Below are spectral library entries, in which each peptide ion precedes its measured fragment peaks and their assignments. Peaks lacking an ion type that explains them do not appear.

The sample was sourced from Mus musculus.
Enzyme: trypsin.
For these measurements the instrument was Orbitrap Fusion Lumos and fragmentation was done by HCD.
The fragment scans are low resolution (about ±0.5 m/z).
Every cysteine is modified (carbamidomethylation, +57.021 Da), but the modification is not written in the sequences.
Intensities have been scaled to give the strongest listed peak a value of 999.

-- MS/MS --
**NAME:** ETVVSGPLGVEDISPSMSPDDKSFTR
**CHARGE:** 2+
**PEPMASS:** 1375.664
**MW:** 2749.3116
ProductMz,Abundance,annotation
175.06,155,y1
213.09,315,b2-H2O
231.13,159,b2
312.10,761,b3-H2O
330.17,414,b3
412.15,187,b4-NH3
423.16,208,y3
429.21,213,b4
498.14,203,b5-H2O
510.28,390,y4
555.23,156,b6-H2O
638.30,999,y5
639.34,427,y5 isotope
753.36,434,y6
765.23,163,b8-H2O
822.34,164,b9-H2O
840.30,254,b9
921.42,170,b10-H2O
965.41,417,y8
1367.47,314,y12
1368.59,274,y12 isotope
1454.61,170,y13
Confidence: 99%